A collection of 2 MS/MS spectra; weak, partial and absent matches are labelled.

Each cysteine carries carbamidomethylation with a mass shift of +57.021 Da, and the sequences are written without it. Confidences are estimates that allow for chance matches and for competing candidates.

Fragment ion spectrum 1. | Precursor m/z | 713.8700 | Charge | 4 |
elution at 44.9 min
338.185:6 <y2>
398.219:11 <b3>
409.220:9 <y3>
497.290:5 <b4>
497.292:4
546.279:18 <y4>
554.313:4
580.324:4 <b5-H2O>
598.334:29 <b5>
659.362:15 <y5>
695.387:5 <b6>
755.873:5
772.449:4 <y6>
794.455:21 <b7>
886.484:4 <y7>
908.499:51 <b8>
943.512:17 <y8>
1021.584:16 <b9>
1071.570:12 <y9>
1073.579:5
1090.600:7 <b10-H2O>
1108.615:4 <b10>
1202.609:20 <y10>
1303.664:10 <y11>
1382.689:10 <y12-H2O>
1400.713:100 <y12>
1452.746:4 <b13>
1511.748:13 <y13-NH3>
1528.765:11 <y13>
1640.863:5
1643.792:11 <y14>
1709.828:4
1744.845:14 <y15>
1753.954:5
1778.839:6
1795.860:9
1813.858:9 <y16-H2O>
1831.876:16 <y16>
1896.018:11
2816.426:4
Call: FIHVTPVNLSTN[+0.9840]QPTMQGNIIHAYR
Assignment confidence: 0.75
Also possible: FIHVTPVNLSTNQ[+0.9840]PTMQGNIIHAYR 0.20
The doubt is over which residue is modified.

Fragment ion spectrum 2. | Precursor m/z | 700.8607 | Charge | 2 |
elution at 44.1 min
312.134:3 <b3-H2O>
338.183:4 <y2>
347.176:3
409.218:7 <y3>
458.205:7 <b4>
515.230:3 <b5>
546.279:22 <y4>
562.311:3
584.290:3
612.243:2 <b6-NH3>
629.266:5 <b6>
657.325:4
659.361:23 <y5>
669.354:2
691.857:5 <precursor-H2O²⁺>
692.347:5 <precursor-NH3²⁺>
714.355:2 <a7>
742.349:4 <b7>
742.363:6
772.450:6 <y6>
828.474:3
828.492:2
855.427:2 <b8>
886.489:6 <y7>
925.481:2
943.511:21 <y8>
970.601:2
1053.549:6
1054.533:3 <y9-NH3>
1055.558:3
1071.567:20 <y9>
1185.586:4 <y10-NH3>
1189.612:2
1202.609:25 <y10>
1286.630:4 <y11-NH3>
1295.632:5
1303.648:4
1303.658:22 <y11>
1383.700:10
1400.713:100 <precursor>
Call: PTMQGNIIHAYR
Assignment confidence: 0.99
Also possible: -

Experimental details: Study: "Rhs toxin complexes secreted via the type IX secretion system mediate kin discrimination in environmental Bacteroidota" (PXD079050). Organism: Chryseobacterium nematophagum. Experimental condition: material: culture supernatant (secreted proteins); genotype: wild type; time: overnight culture; extract: TCA precipitation. Cleaved with trypsin. Instrument = timsTOF HT.